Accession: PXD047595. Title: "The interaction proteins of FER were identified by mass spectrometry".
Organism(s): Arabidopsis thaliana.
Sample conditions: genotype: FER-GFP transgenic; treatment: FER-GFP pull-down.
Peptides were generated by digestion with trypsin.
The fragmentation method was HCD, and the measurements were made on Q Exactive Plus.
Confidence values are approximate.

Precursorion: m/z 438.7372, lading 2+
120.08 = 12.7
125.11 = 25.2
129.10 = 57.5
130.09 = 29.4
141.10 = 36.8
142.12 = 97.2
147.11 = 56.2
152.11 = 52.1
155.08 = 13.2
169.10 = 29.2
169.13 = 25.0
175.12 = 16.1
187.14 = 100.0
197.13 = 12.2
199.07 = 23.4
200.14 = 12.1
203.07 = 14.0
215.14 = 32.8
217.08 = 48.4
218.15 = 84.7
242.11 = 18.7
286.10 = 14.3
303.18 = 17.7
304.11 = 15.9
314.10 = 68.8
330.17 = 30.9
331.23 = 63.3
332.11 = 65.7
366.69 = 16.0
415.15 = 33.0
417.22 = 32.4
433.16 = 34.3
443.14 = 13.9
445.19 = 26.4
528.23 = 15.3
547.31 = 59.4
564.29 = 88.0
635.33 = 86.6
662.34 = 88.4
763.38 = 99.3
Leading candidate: LTDSELAK (99%)
Formula: C37H65N9O15; Calculated monoisotopic mass: 875.4600 Da; Error: -0.2 ppm; Matched intensity: 63%; Bonds covered: 6 of 7; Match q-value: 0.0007; Order not shown by the fragments: S4-E5
Peak assignments:
m/z 129.10: y1-H2O
m/z 130.09: y1-NH3
m/z 147.11: y1
m/z 187.14: a2
m/z 197.13: b2-H2O
m/z 199.07: internal-TD-H2O
m/z 200.14: y2-H2O
m/z 203.07: internal-DS
m/z 215.14: b2
m/z 217.08: internal-TD
m/z 218.15: y2
m/z 286.10: internal-TDS-H2O
m/z 304.11: internal-TDS
m/z 314.10: internal-DSE-H2O
m/z 330.17: b3
m/z 331.23: y3
m/z 332.11: internal-DSE
m/z 433.16: internal-TDSE
m/z 445.19: internal-DSEL
m/z 528.23: b5-H2O
m/z 547.31: y5
m/z 662.34: y6
m/z 763.38: y7